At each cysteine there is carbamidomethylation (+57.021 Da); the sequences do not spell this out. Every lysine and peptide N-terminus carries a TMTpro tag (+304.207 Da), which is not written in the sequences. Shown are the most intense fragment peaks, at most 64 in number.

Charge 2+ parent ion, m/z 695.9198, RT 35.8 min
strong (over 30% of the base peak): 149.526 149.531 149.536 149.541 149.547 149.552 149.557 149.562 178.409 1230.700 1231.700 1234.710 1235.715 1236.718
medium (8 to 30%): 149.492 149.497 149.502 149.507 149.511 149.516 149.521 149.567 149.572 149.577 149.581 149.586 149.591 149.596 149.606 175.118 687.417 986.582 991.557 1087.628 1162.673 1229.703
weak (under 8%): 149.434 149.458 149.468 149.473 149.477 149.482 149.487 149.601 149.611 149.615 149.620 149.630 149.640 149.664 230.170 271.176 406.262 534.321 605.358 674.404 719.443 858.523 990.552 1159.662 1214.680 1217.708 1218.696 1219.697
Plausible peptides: {"TQALSGAGILR": "low"}
Fragment assignments: 175.118 = y1+ | 271.176 = y2-NH3+ | 406.262 = b1+ | 534.321 = b2+ | 605.358 = b3+ | 990.552 = b8+

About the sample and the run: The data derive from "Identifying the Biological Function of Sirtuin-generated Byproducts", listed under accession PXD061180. The sample was sourced from Homo sapiens. Conditions of this sample: strain: HCT116; material: cell lysate; extract: soluble fraction after 48-58 °C heat gradient; multiplexed treatments: water control, O-acetyl-ADP-ribose, ADP-ribose, nicotinamide, NAD, AMP (1 mM each). The proteins were cleaved with trypsin. Instrument = Orbitrap Fusion Lumos; fragmentation = HCD.